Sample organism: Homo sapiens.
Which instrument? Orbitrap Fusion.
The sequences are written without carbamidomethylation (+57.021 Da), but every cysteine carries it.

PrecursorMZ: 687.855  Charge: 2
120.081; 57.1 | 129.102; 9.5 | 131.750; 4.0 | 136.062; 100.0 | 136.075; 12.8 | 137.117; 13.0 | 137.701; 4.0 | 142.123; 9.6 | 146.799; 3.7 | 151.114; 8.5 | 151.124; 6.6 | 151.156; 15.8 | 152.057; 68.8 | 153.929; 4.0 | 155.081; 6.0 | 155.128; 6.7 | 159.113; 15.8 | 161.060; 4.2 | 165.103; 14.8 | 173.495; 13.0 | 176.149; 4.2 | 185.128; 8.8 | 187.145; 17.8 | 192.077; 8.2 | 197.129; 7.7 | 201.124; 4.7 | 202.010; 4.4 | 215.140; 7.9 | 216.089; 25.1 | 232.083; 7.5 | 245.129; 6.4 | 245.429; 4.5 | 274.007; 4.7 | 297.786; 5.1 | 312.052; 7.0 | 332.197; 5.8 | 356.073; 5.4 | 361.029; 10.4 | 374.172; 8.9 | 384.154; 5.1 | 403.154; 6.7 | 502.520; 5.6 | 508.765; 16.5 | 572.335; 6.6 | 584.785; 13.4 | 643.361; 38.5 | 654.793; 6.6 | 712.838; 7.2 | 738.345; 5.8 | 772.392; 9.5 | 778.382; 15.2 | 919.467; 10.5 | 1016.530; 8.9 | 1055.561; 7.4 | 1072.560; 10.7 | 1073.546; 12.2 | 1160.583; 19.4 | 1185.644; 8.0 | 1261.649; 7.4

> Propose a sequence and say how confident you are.
ITSGPFEPDLYK[+8.0142]
Reliability: 99%

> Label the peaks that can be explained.
120.081 F immonium; 136.075 Y immonium; 137.117 y1-H2O; 155.128 y1; 187.145 a2; 197.129 b2-H2O; 215.140 b2; 374.172 internal PFE; 508.765 y8++; 643.361 y5; 772.392 y6; 919.467 y7; 1016.530 y8; 1055.561 y9-H2O; 1073.546 y9; 1160.583 y10; 1261.649 y11

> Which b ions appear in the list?
b2.

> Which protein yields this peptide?
Proliferation-associated protein 2G4 (PA2G4, Q9UQ80), residues 333 to 344.